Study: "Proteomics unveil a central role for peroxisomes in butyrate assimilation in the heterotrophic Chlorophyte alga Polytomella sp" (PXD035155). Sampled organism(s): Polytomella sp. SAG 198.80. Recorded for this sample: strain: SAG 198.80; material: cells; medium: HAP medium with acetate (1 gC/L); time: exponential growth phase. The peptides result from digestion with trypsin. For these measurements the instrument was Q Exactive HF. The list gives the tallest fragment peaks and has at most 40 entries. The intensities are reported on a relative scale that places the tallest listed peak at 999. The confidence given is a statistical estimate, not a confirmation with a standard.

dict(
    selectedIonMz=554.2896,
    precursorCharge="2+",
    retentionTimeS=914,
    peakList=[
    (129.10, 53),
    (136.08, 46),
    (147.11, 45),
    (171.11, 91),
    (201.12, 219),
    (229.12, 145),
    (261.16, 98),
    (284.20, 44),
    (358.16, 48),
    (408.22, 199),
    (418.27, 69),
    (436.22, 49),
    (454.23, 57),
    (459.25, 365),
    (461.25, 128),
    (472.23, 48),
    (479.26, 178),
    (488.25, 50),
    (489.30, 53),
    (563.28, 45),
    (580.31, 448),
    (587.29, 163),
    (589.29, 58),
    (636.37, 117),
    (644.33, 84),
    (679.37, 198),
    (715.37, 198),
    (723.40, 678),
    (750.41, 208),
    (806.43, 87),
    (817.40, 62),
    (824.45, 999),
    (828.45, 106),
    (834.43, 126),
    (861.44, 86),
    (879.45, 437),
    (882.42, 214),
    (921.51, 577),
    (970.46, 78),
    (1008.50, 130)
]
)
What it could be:
1) VEEAVTAFNK (99%)
Modifications: none | Chemical formula: C49H78N12O17 | Calculated mass: 1106.5608 Da | Cleavages seen: 9 of 9 | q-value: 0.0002 | Measured neutral mass: 1106.565 Da | Order not fixed by the main ion series: none
Matched peaks: 147.11 (y1), 261.16 (y2), 408.22 (y3), 479.26 (y4), 580.31 (y5), 679.37 (y6), 750.41 (y7), 879.45 (y8), 1008.50 (y9), 229.12 (b2), 358.16 (b3), 129.10 (y1-H2O), 461.25 (y4-H2O), 563.28 (y5-NH3), 861.44 (y8-H2O), 201.12 (a2)